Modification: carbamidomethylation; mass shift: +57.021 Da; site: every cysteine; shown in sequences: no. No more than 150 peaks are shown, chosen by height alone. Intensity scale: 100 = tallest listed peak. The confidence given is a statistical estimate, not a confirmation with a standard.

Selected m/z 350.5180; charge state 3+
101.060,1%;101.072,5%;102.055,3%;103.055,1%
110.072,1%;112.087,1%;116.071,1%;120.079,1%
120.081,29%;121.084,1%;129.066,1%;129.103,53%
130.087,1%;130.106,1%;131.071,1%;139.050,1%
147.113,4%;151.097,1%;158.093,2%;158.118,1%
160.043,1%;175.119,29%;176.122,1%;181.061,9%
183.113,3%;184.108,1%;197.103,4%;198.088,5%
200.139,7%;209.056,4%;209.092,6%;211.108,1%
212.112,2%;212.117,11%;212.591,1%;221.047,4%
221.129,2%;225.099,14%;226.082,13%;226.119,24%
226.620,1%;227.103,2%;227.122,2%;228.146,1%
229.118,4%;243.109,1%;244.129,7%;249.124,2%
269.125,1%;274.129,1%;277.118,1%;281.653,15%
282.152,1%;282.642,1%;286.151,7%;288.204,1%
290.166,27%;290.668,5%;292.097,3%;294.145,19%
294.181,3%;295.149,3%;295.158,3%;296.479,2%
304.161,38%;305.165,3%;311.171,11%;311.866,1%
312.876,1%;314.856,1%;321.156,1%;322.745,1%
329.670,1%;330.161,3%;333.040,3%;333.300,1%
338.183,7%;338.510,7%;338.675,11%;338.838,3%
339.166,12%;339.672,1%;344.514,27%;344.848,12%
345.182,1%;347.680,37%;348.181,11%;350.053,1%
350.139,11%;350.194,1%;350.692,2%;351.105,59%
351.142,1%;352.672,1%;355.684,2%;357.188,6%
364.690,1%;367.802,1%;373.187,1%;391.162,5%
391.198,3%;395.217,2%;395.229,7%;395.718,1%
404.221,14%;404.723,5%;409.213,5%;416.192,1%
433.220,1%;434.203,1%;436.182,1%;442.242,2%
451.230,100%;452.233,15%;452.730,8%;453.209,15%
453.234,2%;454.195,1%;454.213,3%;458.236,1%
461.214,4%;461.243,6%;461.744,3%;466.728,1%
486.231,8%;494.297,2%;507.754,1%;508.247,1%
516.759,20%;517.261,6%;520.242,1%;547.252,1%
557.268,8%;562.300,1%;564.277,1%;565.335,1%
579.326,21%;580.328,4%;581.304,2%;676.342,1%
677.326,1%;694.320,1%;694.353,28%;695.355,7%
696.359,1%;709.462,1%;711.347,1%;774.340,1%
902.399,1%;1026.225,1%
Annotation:
175.119,y1 +R
304.161,y2 +E
451.230,y3 +F
226.119,y3++
579.326,y4 +K
290.166,y4++
694.353,y5 +N[Deamidated]
347.680,y5++
404.221,y6++ +I
461.243,y7++ +N
243.109,b2 +QN
158.093,y1-NH3
286.151,y2-H2O
433.220,y3-H2O
434.203,y3-NH3
562.300,y4-NH3
281.653,y4-NH3++
676.342,y5-H2O
677.326,y5-NH3
338.675,y5-H2O++
395.217,y6-H2O++
225.099,b2-H2O
226.082,b2-NH3
338.183,b3-H2O
339.166,b3-NH3
453.209,b4-H2O
454.195,b4-NH3
581.304,b5-H2O
364.690,b6-H2O++
101.072,a1
344.514,prec-H2O+++
229.118,int. IN[Deamidated]
244.129,int. N[Deamidated]K
249.124,int. FE-CO
277.118,int. FE
391.198,int. N[Deamidated]KF
520.242,int. N[Deamidated]KFE
102.055,immonium E
112.087,immonium R-NH3
120.081,immonium F
121.084,immonium F isotope
176.122,y1 isotope
226.620,y3++ isotope
282.152,y4-NH3++ isotope
290.668,y4++ isotope
305.165,y2 isotope
344.848,prec-H2O+++ isotope
345.182,prec-H2O+++ 2nd isotope
348.181,y5++ isotope
395.718,y6-H2O++ isotope
404.723,y6++ isotope
452.233,y3 isotope
453.234,y3 2nd isotope
454.213,b4-H2O isotope
461.744,y7++ isotope
580.328,y4 isotope
695.355,y5 isotope
696.359,y5 2nd isotope
ID: QNIN[Deamidated]KFER
Confidence: 99%
Intensity explained: 61% | Backbone bonds with an ion: 7 of 7 | Source protein: Protein Wiz (WIZ, O95785) | Residues: 1530-1537 | Protein's organism: Homo sapiens | Measured neutral mass: 1048.532 Da | Order taken from the database: none

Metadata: Source organism: Homo sapiens. Sample details: strain: U2OS; material: cells; method: Q Exactive HF; fraction: F1. Protease: trypsin. Fragmentation by HCD.